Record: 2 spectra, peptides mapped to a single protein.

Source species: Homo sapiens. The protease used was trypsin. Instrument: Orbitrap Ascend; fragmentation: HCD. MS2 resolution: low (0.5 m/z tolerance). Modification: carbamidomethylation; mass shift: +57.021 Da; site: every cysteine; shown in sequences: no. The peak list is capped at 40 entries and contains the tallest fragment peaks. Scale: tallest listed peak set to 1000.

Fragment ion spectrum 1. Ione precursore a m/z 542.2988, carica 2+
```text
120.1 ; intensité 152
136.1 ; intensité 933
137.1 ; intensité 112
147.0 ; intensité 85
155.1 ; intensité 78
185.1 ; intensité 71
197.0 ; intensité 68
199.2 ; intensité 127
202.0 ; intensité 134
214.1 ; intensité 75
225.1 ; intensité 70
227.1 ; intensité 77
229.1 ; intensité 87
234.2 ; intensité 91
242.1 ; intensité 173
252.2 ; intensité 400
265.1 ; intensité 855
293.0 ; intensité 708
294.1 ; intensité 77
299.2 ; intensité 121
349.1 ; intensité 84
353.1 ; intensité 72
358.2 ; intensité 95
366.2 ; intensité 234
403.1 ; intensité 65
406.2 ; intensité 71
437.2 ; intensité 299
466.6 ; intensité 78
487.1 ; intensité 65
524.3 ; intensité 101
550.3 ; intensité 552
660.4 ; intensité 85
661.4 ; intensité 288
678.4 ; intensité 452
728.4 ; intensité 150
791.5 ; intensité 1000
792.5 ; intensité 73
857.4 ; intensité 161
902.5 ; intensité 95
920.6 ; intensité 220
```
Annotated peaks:
y1 155.1
y2 252.2
y3 366.2
y4 437.2
y5 550.3
y6 678.4
y7 791.5
y8 920.6
b2 293.0
b3 406.2
y2-H2O 234.2
y3-NH3 349.1
y6-NH3 661.4
y8-H2O 902.5
a2 265.1
y7 isotope 792.5
Putative IDs:
1. YELQLANPK[+8.0142]	0.99

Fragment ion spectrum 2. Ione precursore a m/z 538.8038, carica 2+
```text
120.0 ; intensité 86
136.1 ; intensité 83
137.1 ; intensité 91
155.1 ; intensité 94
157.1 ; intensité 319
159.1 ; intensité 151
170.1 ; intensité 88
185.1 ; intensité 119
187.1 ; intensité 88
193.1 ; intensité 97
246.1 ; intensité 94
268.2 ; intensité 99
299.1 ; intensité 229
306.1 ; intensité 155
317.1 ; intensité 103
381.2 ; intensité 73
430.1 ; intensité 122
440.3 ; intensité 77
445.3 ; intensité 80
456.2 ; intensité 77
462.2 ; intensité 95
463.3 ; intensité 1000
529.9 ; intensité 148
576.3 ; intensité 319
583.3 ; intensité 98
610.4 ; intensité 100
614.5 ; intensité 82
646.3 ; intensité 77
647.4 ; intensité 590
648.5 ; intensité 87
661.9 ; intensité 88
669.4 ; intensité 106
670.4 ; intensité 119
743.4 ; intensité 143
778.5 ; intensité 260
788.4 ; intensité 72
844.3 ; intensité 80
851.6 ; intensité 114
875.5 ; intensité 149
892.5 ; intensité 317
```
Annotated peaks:
y1 155.1
y5 463.3
y6 576.3
y7 647.4
y8 778.5
y9 892.5
b2 185.1
b3 299.1
b4 430.1
y1-H2O 137.1
a2 157.1
p-H2O++ 529.9
y7 isotope 648.5
Putative IDs:
1. ALNMAIPGGPK[+8.0142]	0.99

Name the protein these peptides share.
Pre-mRNA-processing-splicing factor 8 (PRPF8, Q6P2Q9).